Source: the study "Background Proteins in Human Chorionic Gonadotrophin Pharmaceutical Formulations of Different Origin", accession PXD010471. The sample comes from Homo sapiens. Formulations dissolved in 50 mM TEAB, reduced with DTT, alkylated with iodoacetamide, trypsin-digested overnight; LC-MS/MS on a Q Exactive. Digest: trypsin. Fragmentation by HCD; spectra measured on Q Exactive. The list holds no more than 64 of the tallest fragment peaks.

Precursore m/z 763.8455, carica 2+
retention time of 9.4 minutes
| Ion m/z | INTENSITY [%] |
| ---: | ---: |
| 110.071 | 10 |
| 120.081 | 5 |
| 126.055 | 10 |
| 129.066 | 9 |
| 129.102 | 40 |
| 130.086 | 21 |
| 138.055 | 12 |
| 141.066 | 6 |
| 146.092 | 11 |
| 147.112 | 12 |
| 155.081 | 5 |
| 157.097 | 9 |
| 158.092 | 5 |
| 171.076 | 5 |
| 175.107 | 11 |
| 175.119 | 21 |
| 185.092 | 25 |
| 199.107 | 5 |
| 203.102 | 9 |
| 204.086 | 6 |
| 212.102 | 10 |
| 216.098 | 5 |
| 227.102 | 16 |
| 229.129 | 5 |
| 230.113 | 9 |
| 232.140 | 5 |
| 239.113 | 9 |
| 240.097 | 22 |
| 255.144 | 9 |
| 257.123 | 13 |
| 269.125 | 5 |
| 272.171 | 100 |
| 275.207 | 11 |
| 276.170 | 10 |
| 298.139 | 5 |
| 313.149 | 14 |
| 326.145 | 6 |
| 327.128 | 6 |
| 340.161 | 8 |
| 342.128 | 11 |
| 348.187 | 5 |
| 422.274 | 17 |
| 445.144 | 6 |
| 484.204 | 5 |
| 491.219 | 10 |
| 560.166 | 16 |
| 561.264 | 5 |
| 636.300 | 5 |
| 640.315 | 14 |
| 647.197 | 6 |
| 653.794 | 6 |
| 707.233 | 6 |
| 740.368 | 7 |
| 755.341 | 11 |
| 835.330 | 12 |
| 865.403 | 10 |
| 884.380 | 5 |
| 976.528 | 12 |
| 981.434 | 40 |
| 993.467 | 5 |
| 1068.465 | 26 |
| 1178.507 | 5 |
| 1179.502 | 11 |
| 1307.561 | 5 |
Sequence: TTQQSPEDCDFKK (99%)
Bond coverage: 9 of 12 | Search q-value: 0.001 | Species: Homo sapiens | Neutral mass: 1525.676 Da | Order taken from the database: C9-D10
Explained peaks: {"147.112": "y1 +K", "275.207": "y2 +K", "422.274": "y3 +F", "640.315": "y5 +CD", "755.341": "y6 +D", "884.380": "y7 +E", "981.434": "y8 +P", "491.219": "y8 2+", "1068.465": "y9 +S", "203.102": "b2 +TT", "129.102": "y1-H2O", "130.086": "y1-NH3", "1178.507": "y10-H2O", "1179.502": "y10-NH3", "1307.561": "y11-NH3", "653.794": "y11-H2O 2+", "185.092": "b2-H2O", "313.149": "b3-H2O", "175.107": "a2", "342.128": "int. PED", "560.166": "int. PEDCD", "707.233": "int. PEDCDF", "120.081": "imm(F)"}